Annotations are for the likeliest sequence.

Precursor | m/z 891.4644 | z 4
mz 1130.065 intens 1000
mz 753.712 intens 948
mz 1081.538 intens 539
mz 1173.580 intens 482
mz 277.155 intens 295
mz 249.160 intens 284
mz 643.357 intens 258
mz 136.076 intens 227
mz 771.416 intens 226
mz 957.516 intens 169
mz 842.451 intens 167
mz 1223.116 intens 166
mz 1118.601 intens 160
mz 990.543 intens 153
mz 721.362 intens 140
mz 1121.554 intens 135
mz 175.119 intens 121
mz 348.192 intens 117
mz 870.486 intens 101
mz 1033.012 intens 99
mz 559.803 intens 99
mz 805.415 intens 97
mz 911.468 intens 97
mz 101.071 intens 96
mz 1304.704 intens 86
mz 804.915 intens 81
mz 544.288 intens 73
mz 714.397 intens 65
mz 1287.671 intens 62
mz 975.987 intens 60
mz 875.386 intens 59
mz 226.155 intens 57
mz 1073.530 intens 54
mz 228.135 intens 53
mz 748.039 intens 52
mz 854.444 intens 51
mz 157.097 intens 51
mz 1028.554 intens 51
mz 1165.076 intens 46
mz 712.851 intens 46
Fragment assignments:
175.119 y1 +R
712.851 y10++
804.915 y12++ +AI
854.444 y13++ +V
911.468 y14++ +N
975.987 y15++ +E
1033.012 y16++ +N
1081.538 y17++ +P
721.362 y17+++
1130.065 y18++ +P
753.712 y18+++
1223.116 y20++ +VS
277.155 b2 +YL
348.192 b3 +A
990.543 b10
1118.601 b11 +Q
559.803 b11++
1304.704 b13 +VS
1121.554 y18-NH3++
1165.076 y19-NH3++
1287.671 b13-NH3
249.160 a2
157.097 internal GV
226.155 internal PK
228.135 internal VQ
544.288 internal PKGFGG
101.071 imm. Q
136.076 imm. Y
805.415 y12++ isotope
Suggested sequence: YLAPKGFGGVQVSPPNENVAIHNPFRPWWER
Probability correct: 0.90
Other candidates: none
PTMs: none | Chemical formula: C167H240N46O42 | Theoretical neutral mass: 3561.8058 Da | Mass error: +6.4 ppm | Explained intensity: 76% | Backbone bonds with an ion: 13 of 30 | Order not fixed by the main ion series: Y1-L2, P4-V10, V12-S13, A20-I21, H22-E30

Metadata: Sample source (organism): Homo sapiens. Sample details: material: stimulated saliva; extract: LysC and trypsin digest; method: nano-LC C18 reversed phase, Q Exactive HF, top12 DDA HCD. The digesting enzyme was trypsin. Fragmentation | HCD.